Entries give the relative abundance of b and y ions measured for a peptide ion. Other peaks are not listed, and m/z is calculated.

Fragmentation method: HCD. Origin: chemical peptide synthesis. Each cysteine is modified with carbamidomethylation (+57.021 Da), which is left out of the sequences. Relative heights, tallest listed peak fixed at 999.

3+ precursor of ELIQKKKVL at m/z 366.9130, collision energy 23
132.102	100 [y1]
231.170	20 [y2]
243.134	10 [b2]
308.231	60 [y5²⁺]
359.265	20 [y3]
372.261	270 [y6²⁺]
428.803	769 [y7²⁺]
434.784	50 [b7²⁺]
484.319	999 [b8²⁺]
487.360	30 [y4]
615.455	50 [y5]
743.514	20 [y6]

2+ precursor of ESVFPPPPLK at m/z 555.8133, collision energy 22
217.082	40 [b2]
316.150	180 [b3]
324.708	130 [y6²⁺]
357.250	20 [y3]
398.242	110 [y7²⁺]
447.776	20 [y8²⁺]
454.302	30 [y4]
463.219	140 [b4]
551.355	120 [y5]
648.408	999 [y6]
795.476	220 [y7]
894.545	30 [y8]

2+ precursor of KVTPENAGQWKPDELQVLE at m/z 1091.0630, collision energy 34
148.060	167 [y1]
228.171	281 [b2]
261.145	344 [y2]
329.218	999 [b3]
360.213	42 [y3]
488.271	83 [y4]
555.314	187 [b5]
668.854	31 [b12²⁺]
669.357	218 [b6]
726.367	104 [b13²⁺]
740.394	260 [b7]
790.889	83 [b14²⁺]
797.415	177 [b8]
847.431	208 [b15²⁺]
911.460	551 [b16²⁺]
925.474	385 [b9]
942.478	177 [y8]
960.994	167 [b17²⁺]
1017.536	94 [b18²⁺]
1070.573	135 [y9]
1111.553	458 [b10]
1239.648	416 [b11]
1256.652	62 [y10]
1451.728	31 [b13]

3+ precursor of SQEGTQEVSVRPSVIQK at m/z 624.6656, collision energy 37
147.113	350 [y1]
216.098	999 [b2]
275.171	250 [y2]
345.140	100 [b3]
388.255	130 [y3]
414.259	20 [y7²⁺]
507.309	70 [y9²⁺]
556.843	100 [y10²⁺]
621.364	90 [y11²⁺]
671.409	130 [y6]
685.394	60 [y12²⁺]
735.917	70 [y13²⁺]
764.428	150 [y14²⁺]
827.510	140 [y7]
828.949	90 [y15²⁺]
926.578	80 [y8]
1013.610	440 [y9]
1112.679	280 [y10]
1241.721	240 [y11]
1369.780	50 [y12]

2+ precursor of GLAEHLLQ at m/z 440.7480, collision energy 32
147.076	999 [y1]
171.113	512 [b2]
242.150	75 [b3]
260.160	112 [y2]
508.251	250 [b5]
510.303	237 [y4]
621.336	587 [b6]
639.346	62 [y5]
710.383	537 [y6]
734.420	150 [b7]

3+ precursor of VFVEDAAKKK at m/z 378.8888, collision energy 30
147.113	160 [y1]
247.144	490 [b2]
273.192	80 [y5²⁺]
275.208	190 [y2]
330.706	80 [y6²⁺]
395.227	230 [y7²⁺]
403.303	120 [y3]
444.761	599 [y8²⁺]
474.340	120 [y4]
518.295	460 [y9²⁺]
545.377	260 [y5]
660.404	689 [y6]
789.446	999 [y7]
888.515	100 [y8]

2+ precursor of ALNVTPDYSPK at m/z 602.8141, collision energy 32
147.113	60 [y1]
185.128	380 [b2]
244.166	230 [y2]
299.171	569 [b3]
331.198	160 [y3]
353.674	50 [y6²⁺]
398.240	80 [b4]
404.198	40 [y7²⁺]
494.261	240 [y4]
499.287	200 [b5]
567.295	10 [y10²⁺]
609.288	60 [y5]
706.341	999 [y6]
807.388	869 [y7]
906.457	270 [y8]
1020.500	440 [y9]

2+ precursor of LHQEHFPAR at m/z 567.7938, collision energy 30
175.119	70 [y1]
251.150	809 [b2]
314.172	50 [y5²⁺]
343.209	260 [y3]
379.209	200 [b3]
490.277	200 [y4]
508.251	60 [b4]
511.252	819 [y8²⁺]
627.336	210 [y5]
756.379	300 [y6]
884.437	999 [y7]

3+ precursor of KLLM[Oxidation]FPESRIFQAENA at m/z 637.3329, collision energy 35
204.098	999 [y2]
242.186	209 [b2]
251.657	48 [b4²⁺]
333.140	32 [y3]
355.270	258 [b3]
373.717	16 [b6²⁺]
404.178	32 [y4]
502.306	226 [b4]
532.236	64 [y5]
559.805	338 [b9²⁺]
616.347	290 [b10²⁺]
649.374	338 [b5]
689.881	628 [b11²⁺]
753.911	886 [b12²⁺]
789.429	644 [b13²⁺]
853.950	451 [b14²⁺]
875.470	64 [b7]
910.972	81 [b15²⁺]

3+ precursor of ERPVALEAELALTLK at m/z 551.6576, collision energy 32
147.113	170 [y1]
260.197	120 [y2]
277.158	40 [b5²⁺]
286.151	80 [b2]
329.729	40 [y6²⁺]
333.700	60 [b6²⁺]
361.245	330 [y3]
398.222	120 [b7²⁺]
433.740	90 [b8²⁺]
474.329	270 [y4]
482.272	120 [b4]
498.261	100 [b9²⁺]
545.366	589 [y5]
553.309	999 [b5]
554.803	30 [b10²⁺]
658.450	639 [y6]
666.393	759 [b6]
787.492	380 [y7]
795.436	669 [b7]
858.529	519 [y8]
866.473	250 [b8]
987.572	170 [y9]
995.516	330 [b9]
1100.656	30 [y10]